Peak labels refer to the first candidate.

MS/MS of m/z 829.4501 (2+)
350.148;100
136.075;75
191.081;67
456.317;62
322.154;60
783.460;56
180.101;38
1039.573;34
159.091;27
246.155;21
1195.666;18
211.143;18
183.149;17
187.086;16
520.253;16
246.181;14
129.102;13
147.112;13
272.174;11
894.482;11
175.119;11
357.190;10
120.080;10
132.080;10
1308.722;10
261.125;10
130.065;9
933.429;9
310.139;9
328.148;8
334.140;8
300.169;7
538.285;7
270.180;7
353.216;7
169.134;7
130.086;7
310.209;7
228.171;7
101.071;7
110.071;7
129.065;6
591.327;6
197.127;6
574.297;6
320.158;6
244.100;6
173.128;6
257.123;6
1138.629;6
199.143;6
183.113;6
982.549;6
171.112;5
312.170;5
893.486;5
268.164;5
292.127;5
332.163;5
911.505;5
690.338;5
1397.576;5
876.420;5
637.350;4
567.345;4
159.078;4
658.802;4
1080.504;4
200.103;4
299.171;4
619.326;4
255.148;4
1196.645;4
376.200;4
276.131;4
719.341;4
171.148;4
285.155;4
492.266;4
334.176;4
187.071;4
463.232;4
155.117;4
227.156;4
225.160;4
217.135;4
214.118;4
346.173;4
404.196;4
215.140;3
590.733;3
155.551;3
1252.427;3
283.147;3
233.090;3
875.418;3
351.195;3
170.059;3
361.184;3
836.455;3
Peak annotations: [(101.071, "Q immonium"), (129.065, "int GA"), (129.102, "y1-H2O+"), (130.086, "y1-NH3+"), (136.075, "Y immonium"), (147.112, "y1+"), (159.091, "W immonium"), (171.112, "int LG"), (183.149, "int PI-CO"), (200.103, "int AQ"), (211.143, "int PI"), (214.118, "int GVG"), (228.171, "y2-H2O+"), (246.181, "y2+"), (257.123, "int GAQ"), (270.180, "int LGV"), (272.174, "int WL-CO"), (285.155, "int GVGA"), (300.169, "int WL"), (310.139, "int PTE-H2O"), (310.209, "int PIV"), (322.154, "a2+"), (328.148, "int PTE"), (350.148, "b2+"), (357.190, "int WLG"), (456.317, "y4+"), (463.232, "b3+"), (520.253, "b4+"), (538.285, "int PTEPI"), (567.345, "y5-H2O+"), (591.327, "a5+"), (619.326, "b5+"), (637.350, "int PTEPIV"), (783.460, "y7+"), (894.482, "y8-NH3+"), (911.505, "y8+"), (982.549, "y9+"), (1039.573, "y10+"), (1138.629, "y11+"), (1195.666, "y12+")]
Best match: YWLGVGAQPTEPIVK
Probability correct: 0.99
Modifications: none
Calculated monoisotopic mass: 1656.8875 Da
Error: -1.1 ppm
Explained intensity: 62%
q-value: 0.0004
Protein: Mitochondrial 37S ribosomal protein (DASC09_022110, A0AAV5QJM3)
Location: 73-87
Residues whose order the peaks leave open: Y1-W2, P9-E11, P12-I13

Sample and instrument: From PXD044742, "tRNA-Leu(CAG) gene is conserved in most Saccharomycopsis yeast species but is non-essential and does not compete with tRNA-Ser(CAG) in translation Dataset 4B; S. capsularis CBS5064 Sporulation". The material is from Saccharomycopsis capsularis. Peptides were produced with trypsin as the protease. Fragment spectra were generated by HCD and measured on Q Exactive.